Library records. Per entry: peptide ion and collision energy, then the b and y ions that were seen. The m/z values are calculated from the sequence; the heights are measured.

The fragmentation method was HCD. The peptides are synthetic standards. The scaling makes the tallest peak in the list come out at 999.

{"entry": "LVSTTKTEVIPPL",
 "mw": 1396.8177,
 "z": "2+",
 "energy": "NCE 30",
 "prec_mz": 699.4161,
 "ions": [[132.102, 3, "y(1)"], [213.160, 30, "b(2)"], [229.155, 244, "y(2)"], [300.192, 5, "b(3)"], [326.207, 999, "y(3)"], [401.239, 2, "b(4)"], [430.740, 2, "b(8)++"], [439.292, 9, "y(4)"], [480.274, 3, "b(9)++"], [502.287, 7, "b(5)"], [536.816, 1, "b(10)++"], [585.342, 4, "b(11)++"], [630.382, 15, "b(6)"], [731.430, 13, "b(7)"], [860.472, 81, "b(8)"], [896.545, 2, "y(8)"], [959.541, 60, "b(9)"], [997.593, 1, "y(9)"], [1072.625, 112, "b(10)"], [1098.641, 1, "y(10)"], [1169.678, 4, "b(11)"], [1185.672, 6, "y(11)"]]}

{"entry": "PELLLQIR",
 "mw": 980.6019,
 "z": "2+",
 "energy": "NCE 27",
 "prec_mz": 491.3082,
 "ions": [[175.119, 125, "y(1)"], [227.103, 664, "b(2)"], [288.203, 123, "y(2)"], [340.187, 345, "b(3)"], [416.262, 141, "y(3)"], [529.346, 490, "y(4)"], [642.430, 616, "y(5)"], [755.514, 999, "y(6)"], [884.556, 418, "y(7)"]]}

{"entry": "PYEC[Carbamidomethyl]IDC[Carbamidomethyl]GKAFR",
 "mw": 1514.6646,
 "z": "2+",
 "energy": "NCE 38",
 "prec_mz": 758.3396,
 "ions": [[175.119, 327, "y(1)"], [261.123, 747, "b(2)"], [322.187, 117, "y(2)"], [369.689, 41, "y(6)++"], [390.166, 387, "b(3)"], [393.224, 240, "y(3)"], [427.203, 28, "y(7)++"], [483.745, 16, "y(8)++"], [521.319, 70, "y(4)"], [550.197, 142, "b(4)"], [563.760, 100, "y(9)++"], [578.341, 252, "y(5)"], [628.282, 63, "y(10)++"], [709.813, 49, "y(11)++"], [738.372, 999, "y(6)"], [778.308, 25, "b(6)"], [853.398, 773, "y(7)"], [966.483, 361, "y(8)"], [1126.513, 562, "y(9)"], [1255.556, 494, "y(10)"], [1418.619, 258, "y(11)"]]}

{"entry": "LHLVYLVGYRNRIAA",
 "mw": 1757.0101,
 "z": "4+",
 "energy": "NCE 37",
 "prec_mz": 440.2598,
 "ions": [[161.092, 69, "y(2)"], [251.150, 696, "b(2)"], [364.234, 767, "b(3)"], [460.757, 805, "y(8)++"], [463.303, 274, "b(4)"], [510.291, 999, "y(9)++"], [544.320, 68, "y(5)"], [566.833, 380, "y(10)++"], [626.366, 206, "b(5)"], [648.365, 48, "y(11)++"], [739.450, 47, "b(6)"]]}

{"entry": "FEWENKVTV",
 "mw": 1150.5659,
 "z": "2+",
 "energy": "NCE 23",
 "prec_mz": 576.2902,
 "ions": [[118.086, 140, "y(1)"], [219.134, 626, "y(2)"], [277.118, 742, "b(2)"], [318.202, 23, "y(3)"], [417.693, 26, "b(6)++"], [438.235, 304, "y(7)++"], [446.297, 40, "y(4)"], [463.198, 90, "b(3)"], [467.227, 61, "b(7)++"], [502.756, 21, "y(8)++"], [517.751, 316, "b(8)++"], [560.340, 157, "y(5)"], [592.240, 84, "b(4)"], [689.383, 214, "y(6)"], [706.283, 43, "b(5)"], [834.378, 128, "b(6)"], [875.462, 999, "y(7)"], [933.446, 592, "b(7)"], [1004.505, 77, "y(8)"], [1034.494, 211, "b(8)"]]}

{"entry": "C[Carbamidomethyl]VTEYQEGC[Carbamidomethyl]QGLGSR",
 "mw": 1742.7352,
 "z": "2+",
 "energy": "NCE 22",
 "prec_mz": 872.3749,
 "ions": [[175.119, 92, "y(1)"], [260.106, 598, "b(2)"], [262.151, 119, "y(2)"], [319.172, 650, "y(3)"], [361.154, 339, "b(3)"], [432.257, 98, "y(4)"], [489.278, 380, "y(5)"], [490.197, 487, "b(4)"], [617.337, 199, "y(6)"], [627.780, 91, "y(11)++"], [653.260, 346, "b(5)"], [742.825, 454, "y(13)++"], [777.367, 194, "y(7)"], [781.319, 249, "b(6)"], [834.389, 999, "y(8)"], [910.361, 323, "b(7)"], [963.431, 828, "y(9)"], [967.383, 77, "b(8)"], [1091.490, 880, "y(10)"], [1127.413, 80, "b(9)"], [1254.553, 859, "y(11)"], [1312.493, 42, "b(11)"], [1383.596, 413, "y(12)"], [1425.577, 183, "b(12)"], [1484.643, 820, "y(13)"]]}

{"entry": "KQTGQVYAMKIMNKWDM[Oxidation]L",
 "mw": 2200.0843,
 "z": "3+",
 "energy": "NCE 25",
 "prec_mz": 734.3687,
 "ions": [[132.102, 128, "y(1)"], [257.161, 230, "b(2)"], [279.137, 686, "y(2)"], [358.208, 186, "b(3)"], [394.164, 296, "y(3)"], [403.214, 180, "b(7)++"], [438.732, 184, "b(8)++"], [533.757, 115, "y(8)++"], [543.289, 127, "b(5)"], [568.300, 144, "b(10)++"], [580.244, 226, "y(4)"], [597.804, 311, "y(9)++"], [624.842, 707, "b(11)++"], [642.357, 639, "b(6)"], [663.324, 177, "y(10)++"], [690.362, 332, "b(12)++"], [708.339, 482, "y(5)"], [747.384, 154, "b(13)++"], [780.375, 134, "y(12)++"], [805.420, 390, "b(7)"], [811.431, 280, "b(14)++"], [822.381, 474, "y(6)"], [876.457, 716, "b(8)"], [904.471, 114, "b(15)++"], [922.449, 221, "y(15)++"], [953.422, 999, "y(7)"], [961.984, 408, "b(16)++"], [972.973, 535, "y(16)++"], [1007.498, 898, "b(9)"], [1037.002, 324, "y(17)++"], [1066.506, 705, "y(8)"], [1135.593, 128, "b(10)"], [1194.601, 199, "y(9)"]]}

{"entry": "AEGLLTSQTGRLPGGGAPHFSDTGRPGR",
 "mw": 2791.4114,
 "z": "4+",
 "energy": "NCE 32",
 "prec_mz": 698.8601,
 "ions": [[175.119, 79, "y(1)"], [201.087, 348, "b(2)"], [243.151, 15, "y(4)++"], [258.108, 600, "b(3)"], [322.185, 378, "y(6)++"], [329.193, 100, "y(3)"], [371.193, 201, "b(4)"], [379.699, 9, "y(7)++"], [409.539, 26, "y(11)+++"], [423.215, 12, "y(8)++"], [484.277, 32, "b(5)"], [496.749, 20, "y(9)++"], [522.590, 73, "y(16)+++"], [542.316, 13, "y(5)"], [557.796, 17, "b(11)++"], [565.279, 23, "y(10)++"], [585.324, 13, "b(6)"], [612.319, 21, "y(18)+++"], [613.805, 153, "y(11)++"], [631.326, 112, "y(19)+++"], [643.363, 72, "y(6)"], [649.323, 33, "y(12)++"], [665.009, 116, "y(20)+++"], [672.356, 32, "b(7)"], [677.834, 13, "y(13)++"], [706.345, 38, "y(14)++"], [707.695, 154, "y(21)+++"], [734.856, 54, "y(15)++"], [736.705, 470, "y(22)+++"], [748.397, 16, "b(16)++"], [758.390, 29, "y(7)"], [770.388, 999, "y(23)+++"], [783.382, 247, "y(16)++"], [808.083, 822, "y(24)+++"], [839.924, 28, "y(17)++"], [845.422, 52, "y(8)"], [845.777, 59, "y(25)+++"], [864.784, 433, "y(26)+++"], [992.491, 30, "y(9)"]]}

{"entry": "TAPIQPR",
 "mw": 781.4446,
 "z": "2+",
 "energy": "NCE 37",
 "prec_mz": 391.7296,
 "ions": [[173.092, 241, "b(2)"], [175.119, 500, "y(1)"], [272.172, 493, "y(2)"], [305.687, 135, "y(5)++"], [400.230, 724, "y(3)"], [513.314, 999, "y(4)"], [610.367, 759, "y(5)"]]}